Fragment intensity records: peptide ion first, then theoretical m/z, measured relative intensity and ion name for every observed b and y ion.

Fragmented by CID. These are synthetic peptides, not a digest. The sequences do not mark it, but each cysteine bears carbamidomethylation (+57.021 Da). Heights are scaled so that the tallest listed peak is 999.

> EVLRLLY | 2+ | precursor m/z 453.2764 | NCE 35
peak 724.472 / 338 <b6>
peak 677.434 / 123 <y5>
peak 611.388 / 31 <b5>
peak 564.350 / 77 <y4>
peak 408.249 / 61 <y3>
peak 388.755 / 46 <y6²⁺>
peak 362.739 / 292 <b6²⁺>
peak 306.197 / 15 <b5²⁺>
peak 295.165 / 154 <y2>
peak 229.118 / 46 <b2>
peak 182.081 / 999 <y1>

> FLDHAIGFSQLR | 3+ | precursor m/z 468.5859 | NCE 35
peak 901.457 / 111 <b8>
peak 820.468 / 30 <y7>
peak 754.388 / 272 <b7>
peak 707.383 / 585 <y6>
peak 697.367 / 282 <b6>
peak 650.362 / 151 <y5>
peak 628.841 / 232 <y11²⁺>
peak 615.319 / 30 <b11²⁺>
peak 584.283 / 151 <b5>
peak 572.299 / 999 <y10²⁺>
peak 558.777 / 61 <b10²⁺>
peak 514.785 / 40 <y9²⁺>
peak 513.246 / 50 <b4>
peak 503.294 / 959 <y4>
peak 494.748 / 111 <b9²⁺>
peak 451.232 / 272 <b8²⁺>
peak 446.256 / 40 <y8²⁺>
peak 416.262 / 293 <y3>
peak 410.737 / 61 <y7²⁺>
peak 377.698 / 71 <b7²⁺>
peak 376.187 / 10 <b3>
peak 354.195 / 121 <y6²⁺>
peak 349.187 / 222 <b6²⁺>
peak 325.685 / 252 <y5²⁺>
peak 292.645 / 40 <b5²⁺>
peak 288.203 / 182 <y2>
peak 261.160 / 111 <b2>
peak 252.150 / 101 <y4²⁺>
peak 175.119 / 30 <y1>

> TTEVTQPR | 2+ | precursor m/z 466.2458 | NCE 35
peak 729.389 / 999 <y6>
peak 600.346 / 500 <y5>
peak 501.278 / 714 <y4>
peak 431.214 / 392 <b4>
peak 415.722 / 214 <y7²⁺>
peak 365.198 / 107 <y6²⁺>
peak 332.145 / 214 <b3>
peak 203.103 / 357 <b2>
peak 175.119 / 143 <y1>

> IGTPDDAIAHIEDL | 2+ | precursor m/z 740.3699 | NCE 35
peak 1366.649 / 30 <y13>
peak 1348.638 / 10 <b13>
peak 1309.627 / 20 <y12>
peak 1233.611 / 90 <b12>
peak 1208.579 / 420 <y11>
peak 1111.527 / 40 <y10>
peak 1104.568 / 120 <b11>
peak 996.500 / 100 <y9>
peak 991.484 / 100 <b10>
peak 881.473 / 140 <y8>
peak 854.425 / 40 <b9>
peak 810.436 / 120 <y7>
peak 783.388 / 50 <b8>
peak 697.352 / 300 <y6>
peak 683.828 / 90 <y13²⁺>
peak 674.823 / 509 <b13²⁺>
peak 670.304 / 20 <b7>
peak 655.317 / 390 <y12²⁺>
peak 626.314 / 160 <y5>
peak 617.309 / 110 <b12²⁺>
peak 604.793 / 999 <y11²⁺>
peak 599.267 / 70 <b6>
peak 552.788 / 20 <b11²⁺>
peak 489.255 / 50 <y4>
peak 484.240 / 30 <b5>
peak 376.171 / 30 <y3>
peak 272.160 / 70 <b3>
peak 247.129 / 40 <y2>

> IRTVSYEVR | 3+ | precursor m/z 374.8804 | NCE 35
peak 720.404 / 70 <b6>
peak 653.325 / 320 <y5>
peak 566.293 / 579 <y4>
peak 557.341 / 430 <b5>
peak 505.275 / 80 <y8²⁺>
peak 474.761 / 30 <b8²⁺>
peak 470.309 / 470 <b4>
peak 427.224 / 20 <y7²⁺>
peak 425.227 / 290 <b7²⁺>
peak 403.230 / 999 <y3>
peak 360.706 / 200 <b6²⁺>
peak 327.166 / 559 <y5²⁺>
peak 283.650 / 739 <y4²⁺>
peak 279.174 / 559 <b5²⁺>
peak 274.187 / 509 <y2>
peak 270.192 / 170 <b2>
peak 235.658 / 190 <b4²⁺>
peak 202.119 / 40 <y3²⁺>
peak 186.124 / 10 <b3²⁺>
peak 175.119 / 60 <y1>
peak 135.600 / 110 <b2²⁺>